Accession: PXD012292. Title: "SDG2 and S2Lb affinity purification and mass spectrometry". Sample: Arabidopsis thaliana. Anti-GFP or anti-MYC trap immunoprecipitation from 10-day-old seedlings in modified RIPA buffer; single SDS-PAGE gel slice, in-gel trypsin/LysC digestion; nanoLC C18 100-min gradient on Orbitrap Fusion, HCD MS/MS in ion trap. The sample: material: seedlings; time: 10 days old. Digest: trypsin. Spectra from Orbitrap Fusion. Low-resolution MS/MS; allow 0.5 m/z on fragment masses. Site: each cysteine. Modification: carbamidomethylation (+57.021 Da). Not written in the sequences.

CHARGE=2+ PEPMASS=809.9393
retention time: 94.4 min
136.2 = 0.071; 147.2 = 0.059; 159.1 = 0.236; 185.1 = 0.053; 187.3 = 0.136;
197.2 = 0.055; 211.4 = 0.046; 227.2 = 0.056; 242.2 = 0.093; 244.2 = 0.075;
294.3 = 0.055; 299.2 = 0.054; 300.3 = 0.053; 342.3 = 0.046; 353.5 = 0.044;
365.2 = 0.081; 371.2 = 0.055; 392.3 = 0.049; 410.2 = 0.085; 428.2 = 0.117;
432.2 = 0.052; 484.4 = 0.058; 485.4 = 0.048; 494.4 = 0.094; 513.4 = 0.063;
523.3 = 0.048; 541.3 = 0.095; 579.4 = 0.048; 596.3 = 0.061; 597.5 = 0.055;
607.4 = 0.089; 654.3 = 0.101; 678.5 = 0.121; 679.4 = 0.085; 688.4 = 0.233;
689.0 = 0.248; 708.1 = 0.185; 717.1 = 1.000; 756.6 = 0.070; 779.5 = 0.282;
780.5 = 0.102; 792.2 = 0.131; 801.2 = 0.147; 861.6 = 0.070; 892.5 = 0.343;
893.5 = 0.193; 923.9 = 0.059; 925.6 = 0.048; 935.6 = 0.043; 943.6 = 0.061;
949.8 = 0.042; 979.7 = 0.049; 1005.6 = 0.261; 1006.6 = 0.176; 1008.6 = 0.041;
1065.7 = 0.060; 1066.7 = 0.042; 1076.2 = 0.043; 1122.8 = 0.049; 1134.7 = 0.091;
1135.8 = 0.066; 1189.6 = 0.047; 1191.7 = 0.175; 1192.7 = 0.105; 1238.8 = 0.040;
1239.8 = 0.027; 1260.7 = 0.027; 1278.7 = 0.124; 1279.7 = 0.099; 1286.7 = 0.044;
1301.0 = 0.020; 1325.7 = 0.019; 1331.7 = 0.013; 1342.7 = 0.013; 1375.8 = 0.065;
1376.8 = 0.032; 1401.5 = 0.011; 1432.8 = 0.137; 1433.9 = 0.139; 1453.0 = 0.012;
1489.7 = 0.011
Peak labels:
147.2,y1
159.1,a2
187.3,b2
244.2,b3
294.3,y2
365.2,y3
410.2,b5-H2O
428.2,b5
494.4,y4
607.4,y5
678.5,y6
688.4,y13++
708.1,y14-H2O++
717.1,y14++
779.5,y7
780.5,y7 M+1
801.2,parent-H2O++
892.5,y8
893.5,y8 M+1
1005.6,y9
1006.6,y9 M+1
1134.7,y10
1135.8,y10 M+1
1191.7,y11
1192.7,y11 M+1
1260.7,y12-H2O
1278.7,y12
1279.7,y12 M+1
1325.7,b14
1375.8,y13
1376.8,y13 M+1
1432.8,y14
1433.9,y14 M+1
Candidate: SVGPSGEILTALEAFK
Certainty: 0.99
Elemental formula: C73H119N17O24
Calculated monoisotopic mass: 1617.8614 Da
Precursor mass error: +1.6 ppm
Bond coverage: 14 of 15
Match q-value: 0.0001
Observed mass: 1617.864 Da
Order taken from the database: S1-V2